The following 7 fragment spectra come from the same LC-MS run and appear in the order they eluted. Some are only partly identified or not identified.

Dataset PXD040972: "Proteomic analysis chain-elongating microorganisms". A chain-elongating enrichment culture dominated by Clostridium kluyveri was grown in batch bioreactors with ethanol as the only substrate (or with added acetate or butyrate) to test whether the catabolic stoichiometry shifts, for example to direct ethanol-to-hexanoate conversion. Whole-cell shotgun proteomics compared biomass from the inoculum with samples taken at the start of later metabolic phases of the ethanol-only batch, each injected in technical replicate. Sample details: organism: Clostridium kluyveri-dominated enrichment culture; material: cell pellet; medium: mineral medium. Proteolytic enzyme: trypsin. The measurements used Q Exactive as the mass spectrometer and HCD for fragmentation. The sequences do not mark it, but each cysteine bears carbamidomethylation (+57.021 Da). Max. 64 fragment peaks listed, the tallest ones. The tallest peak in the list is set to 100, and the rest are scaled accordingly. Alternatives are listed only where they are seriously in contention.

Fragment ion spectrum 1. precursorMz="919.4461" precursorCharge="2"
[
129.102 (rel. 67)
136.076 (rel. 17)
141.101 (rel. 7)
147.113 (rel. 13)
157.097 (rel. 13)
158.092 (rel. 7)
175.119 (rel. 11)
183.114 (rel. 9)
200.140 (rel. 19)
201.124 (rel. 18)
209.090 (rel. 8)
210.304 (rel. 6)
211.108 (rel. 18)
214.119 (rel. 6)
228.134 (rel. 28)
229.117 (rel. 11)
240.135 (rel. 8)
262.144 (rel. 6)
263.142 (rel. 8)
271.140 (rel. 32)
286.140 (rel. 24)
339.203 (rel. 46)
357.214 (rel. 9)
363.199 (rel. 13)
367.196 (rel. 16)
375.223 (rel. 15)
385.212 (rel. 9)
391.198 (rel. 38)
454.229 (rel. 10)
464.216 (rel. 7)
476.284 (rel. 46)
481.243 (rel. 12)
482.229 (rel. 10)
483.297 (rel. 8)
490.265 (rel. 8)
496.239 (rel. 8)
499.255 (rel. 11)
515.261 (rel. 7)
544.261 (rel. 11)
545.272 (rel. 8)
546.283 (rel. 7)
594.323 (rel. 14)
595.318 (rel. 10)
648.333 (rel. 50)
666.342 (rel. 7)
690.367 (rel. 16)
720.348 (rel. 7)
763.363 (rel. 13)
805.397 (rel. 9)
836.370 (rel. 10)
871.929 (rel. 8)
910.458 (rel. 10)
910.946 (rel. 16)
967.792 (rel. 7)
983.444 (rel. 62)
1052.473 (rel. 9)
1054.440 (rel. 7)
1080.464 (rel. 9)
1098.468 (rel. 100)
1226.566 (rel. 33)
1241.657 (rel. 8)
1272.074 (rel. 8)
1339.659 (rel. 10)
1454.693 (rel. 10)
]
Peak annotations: y1+ 175.119 | y3+ 363.199 | y4+ 476.284 | y6+ 648.333 | y7+ 763.363 | y9+ 983.444 | b2+ 229.117 | b3+ 286.140 | b4+ 385.212 | b5+ 499.255 | y1-NH3+ 158.092 | y10-NH3+ 1080.464 | b2-H2O+ 211.108 | b4-H2O+ 367.196 | b5-H2O+ 481.243 | b5-NH3+ 482.229 | b6-H2O+ 594.323 | b6-NH3+ 595.318 | a2+ 201.124 | a4+ 357.214 | internal GVN 271.140 | imm(Y) 136.076
Candidate: EVGVNLQNGYN(+0.98)GDLTSR picked at isotope +1
Match probability: 90%
Modifications: deamidation on N11 | Bond coverage: 10 of 16 | Observed mass: 1836.878 Da (M+1 peak)

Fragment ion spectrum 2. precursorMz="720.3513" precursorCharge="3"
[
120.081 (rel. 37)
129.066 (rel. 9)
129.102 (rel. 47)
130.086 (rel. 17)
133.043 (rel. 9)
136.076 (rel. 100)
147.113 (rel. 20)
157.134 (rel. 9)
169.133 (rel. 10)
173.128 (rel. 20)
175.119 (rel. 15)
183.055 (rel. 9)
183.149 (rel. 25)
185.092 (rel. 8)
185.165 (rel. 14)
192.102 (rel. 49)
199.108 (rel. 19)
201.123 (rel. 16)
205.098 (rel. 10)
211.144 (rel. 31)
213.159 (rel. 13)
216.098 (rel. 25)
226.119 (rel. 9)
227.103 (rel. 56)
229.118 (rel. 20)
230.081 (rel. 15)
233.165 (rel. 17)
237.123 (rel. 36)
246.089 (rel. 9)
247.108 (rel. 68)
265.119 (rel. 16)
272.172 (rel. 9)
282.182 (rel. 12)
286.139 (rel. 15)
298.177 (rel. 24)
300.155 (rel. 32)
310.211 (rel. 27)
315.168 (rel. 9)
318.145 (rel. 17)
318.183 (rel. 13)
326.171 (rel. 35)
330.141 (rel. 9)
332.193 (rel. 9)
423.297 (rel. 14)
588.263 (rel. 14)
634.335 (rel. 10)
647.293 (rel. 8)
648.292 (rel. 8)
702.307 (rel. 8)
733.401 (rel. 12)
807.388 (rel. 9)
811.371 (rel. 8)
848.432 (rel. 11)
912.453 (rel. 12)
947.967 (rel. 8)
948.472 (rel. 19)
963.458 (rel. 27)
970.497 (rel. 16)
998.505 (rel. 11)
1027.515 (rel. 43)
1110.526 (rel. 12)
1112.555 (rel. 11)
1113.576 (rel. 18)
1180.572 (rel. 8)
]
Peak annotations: y1+ 147.113 | y3+ 332.193 | y15++ 807.388 | y17++ 912.453 | y18++ 947.967 | y19++ 998.505 | b2+ 265.119 | y1-H2O+ 129.102 | y1-NH3+ 130.086 | y2-NH3+ 201.123 | y3-NH3+ 315.168 | b2-H2O+ 247.108 | b3-H2O+ 318.145 | a2+ 237.123 | internal APL 282.182 | internal PLV 310.211 | internal PLVL 423.297 | imm(Y) 136.076
Candidate: YTAPLVLVDKDTSDATDNAK with a sodium ion in place of a proton (+21.982 Da) (unlocalised)
Match probability: 40%
Observed mass: 2158.032 Da

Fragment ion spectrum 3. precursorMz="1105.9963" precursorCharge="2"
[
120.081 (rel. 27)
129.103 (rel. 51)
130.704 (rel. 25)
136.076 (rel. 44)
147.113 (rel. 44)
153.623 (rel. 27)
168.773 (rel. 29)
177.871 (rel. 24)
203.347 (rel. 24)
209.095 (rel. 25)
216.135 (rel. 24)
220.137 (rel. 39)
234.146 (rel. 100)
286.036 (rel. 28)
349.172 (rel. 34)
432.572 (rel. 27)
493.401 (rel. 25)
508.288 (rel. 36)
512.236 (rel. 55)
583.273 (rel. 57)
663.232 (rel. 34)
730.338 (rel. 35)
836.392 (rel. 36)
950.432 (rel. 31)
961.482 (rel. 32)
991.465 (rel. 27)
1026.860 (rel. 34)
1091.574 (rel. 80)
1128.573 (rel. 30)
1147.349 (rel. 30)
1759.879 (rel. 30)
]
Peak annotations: y1+ 147.113 | y2+ 234.146 | y3+ 349.172 | y4+ 512.236 | y5+ 583.273 | y6+ 730.338 | y8+ 950.432 | y1-H2O+ 129.103 | y2-H2O+ 216.135 | imm(F) 120.081 | imm(Y) 136.076
Candidate: IIGDHTNM(+15.99)YAQGYFAYDSK picked at isotope +1
Match probability: 85%
Modifications: oxidation on M8 | Bond coverage: 7 of 18 | Observed mass: 2209.978 Da (M+1 peak)

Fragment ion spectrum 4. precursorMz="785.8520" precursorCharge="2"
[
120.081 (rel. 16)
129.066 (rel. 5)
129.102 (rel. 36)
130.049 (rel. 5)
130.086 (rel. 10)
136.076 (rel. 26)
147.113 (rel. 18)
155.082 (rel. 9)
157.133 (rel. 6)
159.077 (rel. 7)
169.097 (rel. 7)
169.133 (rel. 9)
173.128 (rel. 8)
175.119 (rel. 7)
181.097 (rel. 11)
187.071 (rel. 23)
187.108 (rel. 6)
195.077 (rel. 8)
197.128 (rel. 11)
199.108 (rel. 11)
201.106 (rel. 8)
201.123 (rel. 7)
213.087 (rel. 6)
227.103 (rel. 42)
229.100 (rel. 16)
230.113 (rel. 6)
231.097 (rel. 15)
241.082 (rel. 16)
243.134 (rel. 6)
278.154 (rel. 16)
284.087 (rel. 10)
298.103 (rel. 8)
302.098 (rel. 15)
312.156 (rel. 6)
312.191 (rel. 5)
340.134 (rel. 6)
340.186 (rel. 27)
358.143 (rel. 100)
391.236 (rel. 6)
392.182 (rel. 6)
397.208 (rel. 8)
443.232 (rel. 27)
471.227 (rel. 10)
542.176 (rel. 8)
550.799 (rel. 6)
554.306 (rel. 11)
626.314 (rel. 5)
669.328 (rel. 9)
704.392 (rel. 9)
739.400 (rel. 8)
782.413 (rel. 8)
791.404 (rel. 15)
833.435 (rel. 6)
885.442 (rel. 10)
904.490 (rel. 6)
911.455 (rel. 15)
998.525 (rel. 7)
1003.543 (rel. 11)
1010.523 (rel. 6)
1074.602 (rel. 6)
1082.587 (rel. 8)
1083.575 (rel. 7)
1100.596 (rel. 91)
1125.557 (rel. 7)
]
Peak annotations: y1+ 147.113 | y2+ 278.154 | y3+ 391.236 | y4+ 554.306 | y5+ 669.328 | y6+ 782.413 | y7+ 911.455 | y8+ 1010.523 | y9+ 1125.557 | y1-H2O+ 129.102 | y1-NH3+ 130.086 | b2-H2O+ 241.082 | b3-H2O+ 298.103 | b5-H2O+ 542.176 | a2+ 231.097 | internal GED-H2O 284.087 | internal GED 302.098 | internal LDY 392.182 | imm(Y) 136.076
Candidate: EEGEDVELDYIMK picked at isotope +1
Match probability: 99%
Modifications: none | Bond coverage: 9 of 12 | Observed mass: 1569.689 Da (M+1 peak)

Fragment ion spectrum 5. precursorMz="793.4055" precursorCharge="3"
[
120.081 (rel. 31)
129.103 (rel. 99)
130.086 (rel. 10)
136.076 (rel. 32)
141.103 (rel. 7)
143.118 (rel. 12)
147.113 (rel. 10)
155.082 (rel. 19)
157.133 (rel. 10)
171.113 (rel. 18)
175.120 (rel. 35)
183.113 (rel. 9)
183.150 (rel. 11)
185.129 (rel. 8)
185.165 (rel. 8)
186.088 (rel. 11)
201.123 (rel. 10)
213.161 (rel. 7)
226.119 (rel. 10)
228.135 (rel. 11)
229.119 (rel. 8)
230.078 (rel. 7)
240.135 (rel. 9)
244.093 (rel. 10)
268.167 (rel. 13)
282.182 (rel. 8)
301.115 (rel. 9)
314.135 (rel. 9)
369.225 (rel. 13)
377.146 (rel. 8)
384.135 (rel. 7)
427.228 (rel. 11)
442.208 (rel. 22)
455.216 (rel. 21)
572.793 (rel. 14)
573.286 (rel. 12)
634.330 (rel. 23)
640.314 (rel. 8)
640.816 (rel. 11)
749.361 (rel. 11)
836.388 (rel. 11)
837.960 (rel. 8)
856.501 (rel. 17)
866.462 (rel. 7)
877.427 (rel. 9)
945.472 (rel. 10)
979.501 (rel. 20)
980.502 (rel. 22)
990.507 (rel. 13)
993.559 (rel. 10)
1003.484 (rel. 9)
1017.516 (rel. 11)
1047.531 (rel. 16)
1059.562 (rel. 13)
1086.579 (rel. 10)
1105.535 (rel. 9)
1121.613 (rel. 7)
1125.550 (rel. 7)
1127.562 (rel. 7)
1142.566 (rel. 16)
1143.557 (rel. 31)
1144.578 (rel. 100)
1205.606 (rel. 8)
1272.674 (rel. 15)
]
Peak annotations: y1+ 175.120 | y5+ 634.330 | y6+ 749.361 | y7+ 877.427 | y8+ 990.507 | y9+ 1047.531 | y10+ 1144.578 | y10++ 572.793 | y11+ 1272.674 | b9+ 1105.535 | y10-NH3+ 1127.562 | b2-NH3+ 226.119 | internal PGL 268.167 | internal N(+0.98)NF 377.146 | imm(F) 120.081
Candidate: KNEMLN(+0.98)NFLKPGLQDLCVSR picked at isotope +1
Match probability: 35%
Other contenders: KNEMLNN(+0.98)FLKPGLQDLCVSR picked at isotope +1 (confidence 35%); KN(+0.98)EMLNNFLKPGLQDLCVSR picked at isotope +1 (confidence 15%)
Observed mass: 2377.195 Da (M+1 peak)

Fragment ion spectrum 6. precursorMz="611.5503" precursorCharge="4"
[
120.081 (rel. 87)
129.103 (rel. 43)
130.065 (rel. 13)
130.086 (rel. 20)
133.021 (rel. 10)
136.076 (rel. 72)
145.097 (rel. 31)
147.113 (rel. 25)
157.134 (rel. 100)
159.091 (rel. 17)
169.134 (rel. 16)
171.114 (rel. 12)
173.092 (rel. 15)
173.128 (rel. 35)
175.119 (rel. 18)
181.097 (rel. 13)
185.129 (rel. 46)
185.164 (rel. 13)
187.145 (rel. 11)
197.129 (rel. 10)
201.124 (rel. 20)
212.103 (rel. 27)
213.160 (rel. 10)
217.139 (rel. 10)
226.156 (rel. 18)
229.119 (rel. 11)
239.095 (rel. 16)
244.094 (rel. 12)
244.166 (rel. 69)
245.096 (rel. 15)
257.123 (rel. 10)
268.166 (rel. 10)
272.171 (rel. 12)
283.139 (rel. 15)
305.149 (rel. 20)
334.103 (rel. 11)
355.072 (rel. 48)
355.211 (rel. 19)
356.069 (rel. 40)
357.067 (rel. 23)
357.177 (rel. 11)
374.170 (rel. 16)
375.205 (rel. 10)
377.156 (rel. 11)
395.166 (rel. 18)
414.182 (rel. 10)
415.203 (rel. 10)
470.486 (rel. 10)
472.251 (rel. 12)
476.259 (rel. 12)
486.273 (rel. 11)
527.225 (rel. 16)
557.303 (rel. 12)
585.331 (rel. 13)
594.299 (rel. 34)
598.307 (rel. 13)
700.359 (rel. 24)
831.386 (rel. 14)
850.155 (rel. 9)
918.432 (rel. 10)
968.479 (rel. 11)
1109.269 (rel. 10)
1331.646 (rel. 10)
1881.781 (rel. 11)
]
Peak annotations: y1+ 147.113 | y2+ 244.166 | y3+ 375.205 | y4+ 476.259 | y8+ 968.479 | y9+++ 357.177 | y11+ 1331.646 | b2+ 185.129 | b6+ 598.307 | y1-H2O+ 129.103 | y1-NH3+ 130.086 | y2-H2O+ 226.156 | a2+ 157.134 | internal PNA 283.139 | internal MPNA 414.182 | internal APM(+15.99)V 415.203 | internal PNAPM(+15.99) 527.225 | imm(F) 120.081
Candidate: AIMPNAPM(+15.99)VAVFDTAFHHTMPK picked at isotope +1
Match probability: 85%
Modifications: oxidation on M8 | Bond coverage: 9 of 21 | Observed mass: 2442.172 Da (M+1 peak)

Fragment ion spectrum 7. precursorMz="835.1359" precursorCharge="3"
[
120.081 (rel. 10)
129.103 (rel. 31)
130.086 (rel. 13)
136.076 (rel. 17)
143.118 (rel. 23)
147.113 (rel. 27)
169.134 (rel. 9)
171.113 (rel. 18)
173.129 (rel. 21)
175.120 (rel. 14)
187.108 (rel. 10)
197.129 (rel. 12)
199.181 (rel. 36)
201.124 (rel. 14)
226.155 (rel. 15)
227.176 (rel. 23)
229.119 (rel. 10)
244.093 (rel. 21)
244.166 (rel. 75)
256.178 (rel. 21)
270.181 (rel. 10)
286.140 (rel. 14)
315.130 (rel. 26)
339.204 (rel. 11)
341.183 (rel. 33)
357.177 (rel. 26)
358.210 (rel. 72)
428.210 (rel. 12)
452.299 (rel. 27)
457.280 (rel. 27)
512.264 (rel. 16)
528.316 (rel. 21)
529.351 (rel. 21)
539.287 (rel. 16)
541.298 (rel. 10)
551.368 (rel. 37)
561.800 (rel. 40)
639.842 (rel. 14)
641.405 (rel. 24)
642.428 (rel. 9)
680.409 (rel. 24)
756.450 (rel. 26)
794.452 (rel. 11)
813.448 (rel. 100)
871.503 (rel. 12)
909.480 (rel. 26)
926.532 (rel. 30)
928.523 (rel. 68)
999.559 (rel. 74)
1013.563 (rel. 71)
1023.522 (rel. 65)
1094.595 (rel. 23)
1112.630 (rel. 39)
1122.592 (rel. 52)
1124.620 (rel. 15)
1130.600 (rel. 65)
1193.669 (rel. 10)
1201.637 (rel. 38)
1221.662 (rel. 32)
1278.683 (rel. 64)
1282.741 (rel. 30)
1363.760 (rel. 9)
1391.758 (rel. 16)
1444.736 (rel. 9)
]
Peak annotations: y1+ 147.113 | y2+ 244.166 | y3+ 358.210 | y4+ 457.280 | y5+ 528.316 | y6+ 641.405 | y8+ 813.448 | y9+ 926.532 | y10+ 1013.563 | y11+ 1112.630 | y13+ 1282.741 | y22++ 1124.620 | b2+ 256.178 | b4+ 452.299 | b5+ 551.368 | b6+ 680.409 | b7+ 794.452 | b8+ 909.480 | b9+ 1023.522 | b9++ 512.264 | b10+ 1122.592 | b10++ 561.800 | b11+ 1221.662 | b12+ 1278.683 | b12++ 639.842 | b13+ 1391.758 | y1-H2O+ 129.103 | y1-NH3+ 130.086 | y2-H2O+ 226.155 | y3-NH3+ 341.183 | b2-NH3++ 120.081 | a10+ 1094.595 | a11+ 1193.669 | internal GI-CO 143.118 | internal VP-CO 169.134 | internal GI 171.113 | internal SL-CO 173.129 | internal VS 187.108 | internal VP 197.129 | internal SL 201.124 | internal VE 229.119 | internal EN 244.093 | internal VGI 270.181 | internal LGD 286.140 | internal GDLA 357.177 | internal PVVEN 539.287
Candidate: RVPVVENN(+0.98)NVVGIVSLGDLAVNPK
Match probability: 90%
Modifications: deamidation on N8 | Bond coverage: 20 of 23 | Observed mass: 2502.386 Da